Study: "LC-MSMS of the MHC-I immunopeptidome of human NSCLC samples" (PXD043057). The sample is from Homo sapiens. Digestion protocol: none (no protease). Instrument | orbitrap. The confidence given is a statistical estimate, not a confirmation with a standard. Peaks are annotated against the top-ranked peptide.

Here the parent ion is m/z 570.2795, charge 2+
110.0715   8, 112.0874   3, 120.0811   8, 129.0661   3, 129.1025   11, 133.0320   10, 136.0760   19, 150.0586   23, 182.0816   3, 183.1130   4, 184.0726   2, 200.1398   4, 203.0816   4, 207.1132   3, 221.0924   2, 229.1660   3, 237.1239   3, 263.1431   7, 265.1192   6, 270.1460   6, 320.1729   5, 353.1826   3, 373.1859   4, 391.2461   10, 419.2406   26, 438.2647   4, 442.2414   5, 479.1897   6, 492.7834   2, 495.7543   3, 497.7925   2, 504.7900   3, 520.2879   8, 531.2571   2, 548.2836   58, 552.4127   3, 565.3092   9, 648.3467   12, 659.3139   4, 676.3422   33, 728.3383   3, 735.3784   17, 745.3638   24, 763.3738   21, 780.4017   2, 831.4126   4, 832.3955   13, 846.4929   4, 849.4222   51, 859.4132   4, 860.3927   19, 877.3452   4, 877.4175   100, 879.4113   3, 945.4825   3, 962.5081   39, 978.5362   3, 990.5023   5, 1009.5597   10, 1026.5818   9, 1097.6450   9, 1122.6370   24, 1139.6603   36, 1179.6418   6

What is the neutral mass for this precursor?
1138.544 Da, which is the difference m/z − 1.00728 multiplied by 2.

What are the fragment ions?
mz,ion
150.0586,y1
263.1431,y2
320.1729,b2
419.2406,b3
548.2836,b4
676.3422,b5
763.3738,b6
877.4175,b7
990.5023,b8
495.7543,b8++
531.2571,b4-NH3
659.3139,b5-NH3
745.3638,b6-H2O
373.1859,b6-H2O++
859.4132,b7-H2O
860.3927,b7-NH3
391.2461,a3
520.2879,a4
648.3467,a5
735.3784,a6
849.4222,a7
962.5081,a8
112.0874,immonium R-NH3
136.0760,immonium Y

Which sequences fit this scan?
RYVEQSNLM 0.99

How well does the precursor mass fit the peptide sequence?
We calculate m/z 570.2793, so the error is +0.3 ppm.